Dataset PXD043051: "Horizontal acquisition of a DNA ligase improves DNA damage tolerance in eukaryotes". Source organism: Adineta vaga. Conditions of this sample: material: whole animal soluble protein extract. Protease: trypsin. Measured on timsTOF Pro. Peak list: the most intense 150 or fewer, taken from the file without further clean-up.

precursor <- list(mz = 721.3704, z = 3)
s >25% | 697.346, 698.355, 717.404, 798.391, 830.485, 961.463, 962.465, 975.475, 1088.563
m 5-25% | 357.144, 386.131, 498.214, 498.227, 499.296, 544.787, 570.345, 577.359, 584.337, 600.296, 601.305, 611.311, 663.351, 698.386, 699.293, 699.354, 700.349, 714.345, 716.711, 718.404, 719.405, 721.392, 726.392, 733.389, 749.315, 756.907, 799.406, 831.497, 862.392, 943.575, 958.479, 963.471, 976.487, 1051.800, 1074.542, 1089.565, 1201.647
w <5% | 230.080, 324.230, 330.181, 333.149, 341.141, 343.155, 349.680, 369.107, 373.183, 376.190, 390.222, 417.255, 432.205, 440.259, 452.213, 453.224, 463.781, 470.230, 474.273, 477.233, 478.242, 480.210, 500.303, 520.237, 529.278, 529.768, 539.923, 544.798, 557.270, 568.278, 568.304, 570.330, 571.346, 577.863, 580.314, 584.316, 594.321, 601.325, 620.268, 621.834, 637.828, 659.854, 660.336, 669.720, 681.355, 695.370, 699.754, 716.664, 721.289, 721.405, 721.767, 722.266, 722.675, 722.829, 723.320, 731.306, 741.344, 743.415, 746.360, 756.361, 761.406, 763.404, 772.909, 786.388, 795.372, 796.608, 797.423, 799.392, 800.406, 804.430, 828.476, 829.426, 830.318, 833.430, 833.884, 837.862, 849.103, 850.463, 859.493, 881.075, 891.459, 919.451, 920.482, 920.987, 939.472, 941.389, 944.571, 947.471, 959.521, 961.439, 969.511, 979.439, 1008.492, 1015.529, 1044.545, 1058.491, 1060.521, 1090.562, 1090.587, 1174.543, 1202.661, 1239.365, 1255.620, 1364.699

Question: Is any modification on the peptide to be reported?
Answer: Modifications to report: none.

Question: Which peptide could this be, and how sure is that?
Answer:
1. ILNDKDFEILYTPFFMR (prob. 99%)

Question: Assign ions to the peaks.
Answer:
y3	453.22
int KDFE	520.24
b9^2+	544.79
b5	584.34
y9^2+	594.32
y4	600.30
b10^2+	601.33
b6-H2O	681.36
y5	697.35
y5 iso1	698.36
y5 iso2	699.35
b12^2+	733.39
b13-H2O^2+	772.91
y6	798.39
y6 iso1	799.39
b15-NH3^2+	920.48
b15-NH3^2+ iso1	920.99
y7	961.46
y7 iso1	962.47
y7 iso2	963.47
b8	975.48
b8 iso1	976.49
y8	1074.54
b9	1088.56
b9 iso1	1089.57
b9 iso2	1090.56
b10	1201.65
b10 iso1	1202.66
b11	1364.70